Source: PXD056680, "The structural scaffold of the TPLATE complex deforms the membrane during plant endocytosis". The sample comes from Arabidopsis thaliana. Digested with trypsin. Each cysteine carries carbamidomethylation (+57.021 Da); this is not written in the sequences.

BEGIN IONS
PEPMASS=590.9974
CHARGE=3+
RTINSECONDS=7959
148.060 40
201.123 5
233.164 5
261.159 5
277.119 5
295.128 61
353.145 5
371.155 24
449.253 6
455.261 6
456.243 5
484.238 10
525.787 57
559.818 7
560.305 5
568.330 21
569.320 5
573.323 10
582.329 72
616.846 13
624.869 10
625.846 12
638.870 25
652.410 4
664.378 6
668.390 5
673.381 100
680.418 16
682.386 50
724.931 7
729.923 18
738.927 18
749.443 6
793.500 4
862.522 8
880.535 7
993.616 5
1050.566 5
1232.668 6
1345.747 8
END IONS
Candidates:
1) RGQKPLPGTDIISLFE [90%]
Theoretical neutral mass: 1769.9676 Da; Bonds covered: 7 of 15; Observed mass: 1769.970 Da; Termini: one end was not made by the enzyme
What each peak is:
mz,ion
148.060,y1
295.128,y2
680.418,b6
1050.566,b10
525.787,b10 2+
582.329,b11 2+
638.870,b12 2+
682.386,b13 2+
738.927,b14 2+
277.119,y2-H2O
573.323,b11-H2O 2+
1345.747,b13-H2O
673.381,b13-H2O 2+
729.923,b14-H2O 2+
201.123,int. IS
233.164,int. LF-CO
261.159,int. LF
371.155,int. PGTD
484.238,int. PGTDI